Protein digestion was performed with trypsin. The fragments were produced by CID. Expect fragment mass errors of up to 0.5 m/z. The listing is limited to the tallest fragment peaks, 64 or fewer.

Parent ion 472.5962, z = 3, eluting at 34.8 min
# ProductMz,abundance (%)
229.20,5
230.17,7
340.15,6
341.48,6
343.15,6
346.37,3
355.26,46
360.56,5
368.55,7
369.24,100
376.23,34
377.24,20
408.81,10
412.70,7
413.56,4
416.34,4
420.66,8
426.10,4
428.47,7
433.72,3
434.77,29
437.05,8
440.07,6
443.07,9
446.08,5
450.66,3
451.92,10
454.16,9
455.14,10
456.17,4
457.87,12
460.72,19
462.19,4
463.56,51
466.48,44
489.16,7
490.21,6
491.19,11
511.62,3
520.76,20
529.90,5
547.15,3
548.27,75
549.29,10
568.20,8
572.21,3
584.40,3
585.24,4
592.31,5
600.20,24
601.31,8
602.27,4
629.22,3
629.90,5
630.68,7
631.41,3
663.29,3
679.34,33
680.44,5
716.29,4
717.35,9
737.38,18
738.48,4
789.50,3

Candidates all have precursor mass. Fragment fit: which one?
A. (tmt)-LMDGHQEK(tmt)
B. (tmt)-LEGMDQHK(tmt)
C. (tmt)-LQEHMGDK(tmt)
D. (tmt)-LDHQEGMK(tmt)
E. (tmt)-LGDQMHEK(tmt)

The answer is C. Matches among the b and y ions: 4 for A, 3 for B, 13 for C, 5 for D and 4 for E.

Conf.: 0.99
Identified fragments:
340.15  y4++
343.15  b1
369.24  b4++
376.23  y1
408.81  y5++
434.77  b5++
454.16  b6-H2O++ or b2-NH3
463.56  b6++
466.48  p-H2O+++
491.19  y2
520.76  b7++
548.27  y3
549.29  y3 isotope
600.20  b3
601.31  b3 isotope
679.34  y4
680.44  y4 isotope
737.38  b4
738.48  b4 isotope